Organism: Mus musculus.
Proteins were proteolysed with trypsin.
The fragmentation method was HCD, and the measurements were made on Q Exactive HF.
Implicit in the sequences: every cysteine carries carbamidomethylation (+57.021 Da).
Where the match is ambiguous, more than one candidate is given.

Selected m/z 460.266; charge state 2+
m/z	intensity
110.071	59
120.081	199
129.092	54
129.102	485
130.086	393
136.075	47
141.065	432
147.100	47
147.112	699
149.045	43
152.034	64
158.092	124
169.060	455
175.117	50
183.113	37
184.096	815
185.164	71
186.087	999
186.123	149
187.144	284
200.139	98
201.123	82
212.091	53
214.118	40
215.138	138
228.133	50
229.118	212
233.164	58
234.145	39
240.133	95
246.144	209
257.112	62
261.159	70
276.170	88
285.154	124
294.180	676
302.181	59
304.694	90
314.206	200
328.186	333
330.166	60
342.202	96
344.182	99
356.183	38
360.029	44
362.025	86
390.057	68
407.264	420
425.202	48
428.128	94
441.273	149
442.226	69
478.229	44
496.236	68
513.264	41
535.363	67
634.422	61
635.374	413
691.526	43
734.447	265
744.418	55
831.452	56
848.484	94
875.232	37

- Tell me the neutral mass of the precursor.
  Evaluating 2 × (m/z − 1.00728) gives 918.517 Da.

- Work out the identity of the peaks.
  147.11	y1
294.18	y2
407.26	y3
635.37	y4
734.45	y5
848.48	y6
186.09	b2
285.15	b3
513.26	b4
129.10	y1-H2O
130.09	y1-NH3
276.17	y2-H2O
831.45	y6-NH3
169.06	b2-NH3
496.24	b4-NH3
158.09	a2
186.12	internal-NV-CO
214.12	internal-NV
233.16	internal-IF-CO
261.16	internal-IF
314.21	internal-K(succ)I-CO
328.19	internal-VK(succ)
342.20	internal-K(succ)I
442.23	internal-NVK(succ)
120.08	F immonium

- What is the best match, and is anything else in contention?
  ANVK(succ)IFK
How sure: 99%

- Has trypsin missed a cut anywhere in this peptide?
  Zero.

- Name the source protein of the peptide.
  Malate dehydrogenase, cytoplasmic (Mdh1, P14152), residues 104 to 110.

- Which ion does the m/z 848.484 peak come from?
  What appears at m/z 848.484 is y6, namely the last 6 residues (NVKIFK), charge 1+.

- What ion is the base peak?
  At m/z 186.087: b2, corresponding to the first 2 residues (AN), charge 1+.